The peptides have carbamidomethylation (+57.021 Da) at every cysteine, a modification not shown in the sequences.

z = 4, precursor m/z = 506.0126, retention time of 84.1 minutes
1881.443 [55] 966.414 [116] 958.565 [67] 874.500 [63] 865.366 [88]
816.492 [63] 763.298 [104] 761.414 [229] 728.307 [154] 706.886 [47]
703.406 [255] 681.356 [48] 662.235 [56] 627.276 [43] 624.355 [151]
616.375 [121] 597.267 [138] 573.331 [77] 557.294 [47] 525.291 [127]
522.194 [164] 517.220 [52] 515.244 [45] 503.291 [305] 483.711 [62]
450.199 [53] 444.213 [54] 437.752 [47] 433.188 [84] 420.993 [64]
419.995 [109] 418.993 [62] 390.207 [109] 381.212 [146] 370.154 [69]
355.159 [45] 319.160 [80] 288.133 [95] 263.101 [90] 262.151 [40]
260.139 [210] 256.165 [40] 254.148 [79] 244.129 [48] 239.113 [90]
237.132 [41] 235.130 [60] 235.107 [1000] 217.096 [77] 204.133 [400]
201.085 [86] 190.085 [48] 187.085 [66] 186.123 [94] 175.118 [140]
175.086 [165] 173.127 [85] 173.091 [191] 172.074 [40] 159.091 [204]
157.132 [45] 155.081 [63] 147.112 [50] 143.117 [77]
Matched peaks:
m/z 175.118: y1
m/z 525.291: y4
m/z 624.355: y5
m/z 761.414: y6
m/z 381.212: y6++
m/z 874.500: y7
m/z 437.752: y7++
m/z 573.331: y10++
m/z 522.194: b4
m/z 763.298: b7
m/z 159.091: immonium W
Likeliest peptide: YGWDPSGIGTLLHVVNHR [strong]
Modified residues: none
Theoretical neutral mass: 2020.0279 Da
Mass error: -3.3 ppm
Backbone bonds with an ion: 8 of 17
Protein: Uncharacterized protein (NITMOv2_4505, A0A0K2GJ28)
Protein positions: 276-293
Observed mass: 2020.021 Da
Stretches of unproven order: Y1-D4, P5-G7, G9-L11, V15-H17
Apparently also in the isolation window: AETAAIAALSILQSR (3+), giving b2 201.085, y2 262.151, y3 390.207, y4 503.291, b6 557.294, y5 616.375, y6 703.406, y7 816.492, y9 958.565

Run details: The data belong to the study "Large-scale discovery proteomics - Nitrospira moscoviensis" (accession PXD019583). The sample material stems from Nitrospira moscoviensis. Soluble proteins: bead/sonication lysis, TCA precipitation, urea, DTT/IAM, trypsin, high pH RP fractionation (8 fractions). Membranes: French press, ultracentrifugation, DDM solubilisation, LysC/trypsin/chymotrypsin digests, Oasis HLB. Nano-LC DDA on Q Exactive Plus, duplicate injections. Recorded for this sample: run type: fraction series; strain: M-1; genome: NZ_CP011801.1; material: cells; medium: NOB mineral salts medium with nitrite; setting: membrane bioreactor, steady state; extract: soluble protein fraction, high pH reversed-phase fractionated; fraction: high pH fraction 8. enzyme=trypsin.